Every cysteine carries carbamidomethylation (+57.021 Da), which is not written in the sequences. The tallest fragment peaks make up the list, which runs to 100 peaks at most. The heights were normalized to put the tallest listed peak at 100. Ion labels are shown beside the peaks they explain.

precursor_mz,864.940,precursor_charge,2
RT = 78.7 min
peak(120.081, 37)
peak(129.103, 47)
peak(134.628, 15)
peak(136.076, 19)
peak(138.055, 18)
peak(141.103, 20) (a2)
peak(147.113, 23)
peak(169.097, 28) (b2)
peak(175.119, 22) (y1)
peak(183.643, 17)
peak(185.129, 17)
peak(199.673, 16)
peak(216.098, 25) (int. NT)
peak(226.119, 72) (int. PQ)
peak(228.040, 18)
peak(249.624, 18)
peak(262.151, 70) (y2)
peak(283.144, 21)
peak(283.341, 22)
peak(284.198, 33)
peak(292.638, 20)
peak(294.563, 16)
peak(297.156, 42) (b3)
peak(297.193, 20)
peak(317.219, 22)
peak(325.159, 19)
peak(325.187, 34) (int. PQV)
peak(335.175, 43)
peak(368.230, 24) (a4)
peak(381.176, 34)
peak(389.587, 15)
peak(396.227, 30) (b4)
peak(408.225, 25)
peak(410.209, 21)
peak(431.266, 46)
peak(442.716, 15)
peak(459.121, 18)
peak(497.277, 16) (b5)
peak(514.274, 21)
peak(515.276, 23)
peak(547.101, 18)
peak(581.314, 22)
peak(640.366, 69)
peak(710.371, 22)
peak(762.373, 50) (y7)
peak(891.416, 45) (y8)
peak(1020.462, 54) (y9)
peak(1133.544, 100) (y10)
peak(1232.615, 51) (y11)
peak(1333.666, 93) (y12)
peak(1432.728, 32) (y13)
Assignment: APQVTVLEEGINTDSR (very high, 99%)
Chemical formula: C72H121N21O28
Matched intensity: 50%
Neutral mass: 1727.865 Da
Stretches of unproven order: A1-P2, G10-D14

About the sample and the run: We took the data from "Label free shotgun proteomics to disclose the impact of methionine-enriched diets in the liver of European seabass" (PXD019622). The sample under study is from Dicentrarchus labrax. Sample conditions: material: liver; time: 85 days of feeding. Cleavage enzyme: trypsin. Spectrometer: Q Exactive.